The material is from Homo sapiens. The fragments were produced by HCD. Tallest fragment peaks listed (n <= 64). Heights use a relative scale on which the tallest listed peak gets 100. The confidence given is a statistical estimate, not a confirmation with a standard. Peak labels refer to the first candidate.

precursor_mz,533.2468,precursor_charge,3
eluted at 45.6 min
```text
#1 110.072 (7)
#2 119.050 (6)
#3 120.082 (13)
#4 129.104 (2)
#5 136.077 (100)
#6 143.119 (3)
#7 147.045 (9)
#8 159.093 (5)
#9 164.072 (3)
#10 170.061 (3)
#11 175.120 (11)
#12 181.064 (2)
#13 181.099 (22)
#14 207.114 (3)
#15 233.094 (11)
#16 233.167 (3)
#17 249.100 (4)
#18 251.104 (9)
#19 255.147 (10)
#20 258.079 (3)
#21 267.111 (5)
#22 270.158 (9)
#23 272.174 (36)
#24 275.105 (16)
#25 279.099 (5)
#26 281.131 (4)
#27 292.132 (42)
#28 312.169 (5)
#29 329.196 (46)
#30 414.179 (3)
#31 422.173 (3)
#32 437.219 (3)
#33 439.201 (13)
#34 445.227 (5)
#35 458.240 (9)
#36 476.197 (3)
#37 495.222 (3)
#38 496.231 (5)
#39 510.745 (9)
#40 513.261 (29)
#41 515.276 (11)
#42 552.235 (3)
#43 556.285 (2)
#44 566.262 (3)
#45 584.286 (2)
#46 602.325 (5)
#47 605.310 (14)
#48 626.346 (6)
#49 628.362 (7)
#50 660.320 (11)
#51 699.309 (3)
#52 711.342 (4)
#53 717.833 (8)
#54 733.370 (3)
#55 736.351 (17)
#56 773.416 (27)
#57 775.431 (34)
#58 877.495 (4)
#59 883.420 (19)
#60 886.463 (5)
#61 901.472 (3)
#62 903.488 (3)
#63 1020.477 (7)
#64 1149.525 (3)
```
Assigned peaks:
* 175.120 = y1 +R
* 272.174 = y2 +P
* 458.240 = y4 +GE
* 605.310 = y5 +F
* 736.351 = y6 +M
* 883.420 = y7 +F
* 1020.477 = y8 +H
* 510.745 = y8++
* 1149.525 = y9 +E
* 660.320 = y11++ +GI
* 717.833 = y12++ +D
* 279.099 = b2 +YD
* 255.147 = y2-NH3
* 566.262 = y9-H2O++
* 251.104 = a2
* 249.100 = internal EH-H2O
* 267.111 = internal EH
* 414.179 = internal EHF
* 437.219 = internal GIEH
* 110.072 = imm. H
* 120.082 = imm. F
* 136.077 = imm. Y
Proposed peptide: YDGIEHFMFGEPR
Reliability: almost certain, 98%
Modified residues: none
Molecular formula: C73H100N18O21S
Calculated monoisotopic mass: 1596.7031 Da
Intensity explained: 45%
Bond coverage: 10 of 12
Organism: Homo sapiens
Stretches of unproven order: G3-I4, G10-E11